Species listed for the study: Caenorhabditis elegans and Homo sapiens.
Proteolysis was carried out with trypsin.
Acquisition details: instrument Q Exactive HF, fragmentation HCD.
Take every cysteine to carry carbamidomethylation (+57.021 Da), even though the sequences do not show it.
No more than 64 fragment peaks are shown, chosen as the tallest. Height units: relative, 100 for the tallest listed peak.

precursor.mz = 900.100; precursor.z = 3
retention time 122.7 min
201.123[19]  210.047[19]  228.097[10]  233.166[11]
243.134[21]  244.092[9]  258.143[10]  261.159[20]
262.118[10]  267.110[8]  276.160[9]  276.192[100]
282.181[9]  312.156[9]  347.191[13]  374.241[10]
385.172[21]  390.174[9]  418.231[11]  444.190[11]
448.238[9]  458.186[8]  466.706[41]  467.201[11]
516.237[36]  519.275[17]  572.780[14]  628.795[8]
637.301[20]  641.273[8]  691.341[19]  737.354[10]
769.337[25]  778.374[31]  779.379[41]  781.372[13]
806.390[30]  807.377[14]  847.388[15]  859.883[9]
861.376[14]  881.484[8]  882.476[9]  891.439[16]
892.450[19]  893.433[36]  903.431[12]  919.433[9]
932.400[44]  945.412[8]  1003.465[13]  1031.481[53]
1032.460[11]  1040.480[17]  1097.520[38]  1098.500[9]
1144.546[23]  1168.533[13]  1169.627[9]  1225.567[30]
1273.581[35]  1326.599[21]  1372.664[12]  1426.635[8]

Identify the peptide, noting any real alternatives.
{"HAFGNNQYVLEVTGAGFSGTETAAEK": "confident"}

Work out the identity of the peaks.
201.12: int(VT), 243.13: int(LE), 258.14: y2-H2O, 276.16: y2, 347.19: y3, 385.17: b7^2+, 390.17: int(AFGN), 418.23: y4, 458.19: b8-NH3^2+, 466.71: b8^2+, 516.24: b9^2+, 519.28: y5, 572.78: b10^2+, 628.80: b11-NH3^2+, 637.30: b11^2+, 641.27: b6, 737.35: b13^2+, 769.34: b7, 806.39: y8, 893.43: y9, 903.43: b17^2+, 932.40: b8, 1031.48: b9, 1040.48: y10, 1097.52: y11, 1144.55: b10, 1168.53: y12, 1225.57: y13, 1273.58: b11, 1326.60: y14, 1372.66: b12

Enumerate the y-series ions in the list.
y2, y3, y4, y5, y8, y9, y10, y11, y12, y13 and y14.

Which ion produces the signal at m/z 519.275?
That's y5 at m/z 519.275, in other words the last 5 residues (TAAEK), charge 1+.

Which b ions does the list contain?
b6, b7, b8, b9, b10, b11, b12, b13 and b17.